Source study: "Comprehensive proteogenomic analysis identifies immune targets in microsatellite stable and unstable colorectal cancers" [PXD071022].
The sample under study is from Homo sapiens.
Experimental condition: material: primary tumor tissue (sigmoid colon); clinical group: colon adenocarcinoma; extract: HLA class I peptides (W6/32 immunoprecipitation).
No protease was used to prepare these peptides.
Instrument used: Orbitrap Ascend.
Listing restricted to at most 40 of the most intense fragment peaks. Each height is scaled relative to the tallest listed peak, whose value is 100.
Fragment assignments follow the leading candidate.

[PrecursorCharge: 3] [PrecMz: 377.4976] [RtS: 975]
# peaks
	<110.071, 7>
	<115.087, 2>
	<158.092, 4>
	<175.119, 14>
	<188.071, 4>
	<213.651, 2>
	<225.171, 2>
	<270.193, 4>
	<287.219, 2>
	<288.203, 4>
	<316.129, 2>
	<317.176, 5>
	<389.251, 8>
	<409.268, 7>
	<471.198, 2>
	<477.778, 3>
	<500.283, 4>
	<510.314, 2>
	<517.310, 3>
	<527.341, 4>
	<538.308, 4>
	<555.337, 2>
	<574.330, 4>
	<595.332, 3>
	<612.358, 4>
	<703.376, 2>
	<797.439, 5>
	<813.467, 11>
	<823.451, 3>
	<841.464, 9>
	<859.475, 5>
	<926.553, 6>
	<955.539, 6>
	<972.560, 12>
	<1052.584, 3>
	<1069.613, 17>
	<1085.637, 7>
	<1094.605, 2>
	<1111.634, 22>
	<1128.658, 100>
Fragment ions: [(471.198, "y3 +HEW"), (316.129, "y2-H2O"), (110.071, "immonium H")]
Suggested sequence: AENHAHHEW
Match confidence: 60%
Precursor neutral mass: 1129.471 Da
Looks chimeric with: RLREGQTLR [z=3] - y1 175.119, b2 270.193, y2 288.203, y3 389.251, y4 517.310, b4 555.337, y5 574.330, b5 612.358, y6 703.376, b7 841.464, y7 859.475, y8 972.560